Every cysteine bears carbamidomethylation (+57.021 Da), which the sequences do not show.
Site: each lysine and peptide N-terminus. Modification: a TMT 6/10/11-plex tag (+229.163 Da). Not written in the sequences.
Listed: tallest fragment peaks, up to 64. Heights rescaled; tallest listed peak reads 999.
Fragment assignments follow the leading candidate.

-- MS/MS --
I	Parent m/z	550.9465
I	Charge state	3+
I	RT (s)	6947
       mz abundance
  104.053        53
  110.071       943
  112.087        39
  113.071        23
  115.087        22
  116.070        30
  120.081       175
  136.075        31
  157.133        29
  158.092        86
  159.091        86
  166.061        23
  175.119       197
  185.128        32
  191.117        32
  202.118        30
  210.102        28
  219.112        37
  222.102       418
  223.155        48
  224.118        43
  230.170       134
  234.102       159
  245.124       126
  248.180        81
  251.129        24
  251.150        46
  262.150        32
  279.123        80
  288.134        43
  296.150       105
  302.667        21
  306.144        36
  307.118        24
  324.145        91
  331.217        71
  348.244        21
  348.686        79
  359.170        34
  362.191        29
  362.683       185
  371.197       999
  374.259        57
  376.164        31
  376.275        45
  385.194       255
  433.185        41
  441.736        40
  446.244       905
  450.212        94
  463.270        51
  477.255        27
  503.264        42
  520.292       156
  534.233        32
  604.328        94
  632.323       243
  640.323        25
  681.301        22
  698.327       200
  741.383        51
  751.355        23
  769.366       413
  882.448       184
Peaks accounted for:
175.119	y1
262.150	y2
450.212	y4
698.327	y6
769.366	y7
882.448	y8
331.217	b1
446.244	b2
632.323	b3
385.194	b4^2+
441.736	b5^2+
477.255	b6^2+
158.092	y1-17
245.124	y2-17
376.164	y3-17
433.185	y4-17
534.233	y5-17
681.301	y6-17
751.355	y7-18
604.328	a3
157.133	internal LA-28
185.128	internal LA
191.117	internal AF-28
219.112	internal AF
223.155	internal HL-28
251.150	internal HL
288.134	internal FTG-18
296.150	internal WH-28
306.144	internal FTG
324.145	internal WH
104.053	imm. M
110.071	imm. H
112.087	imm. R-17
120.081	imm. F
159.091	imm. W
230.170	intact tag
Assignment: TDWHLAFTGMSR [high, 99%]
PTMs: only the fixed ones
Calculated monoisotopic mass: 1649.8187 Da
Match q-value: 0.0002
From protein: Protein PRRC1 (Prrc1, Q3UPH1)
Location: 408-419
Taxon: Mus musculus
Precursor neutral mass: 1649.818 Da

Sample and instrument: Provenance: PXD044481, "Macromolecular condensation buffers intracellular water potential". Taxonomy: Mus musculus. Experimental condition: material: primary lung fibroblasts; tmt channels: control, hypoosmotic, hyperosmotic, low temperature, high temperature (duplicates) mixed in one run. Digest: trypsin. Setup: Q Exactive, HCD.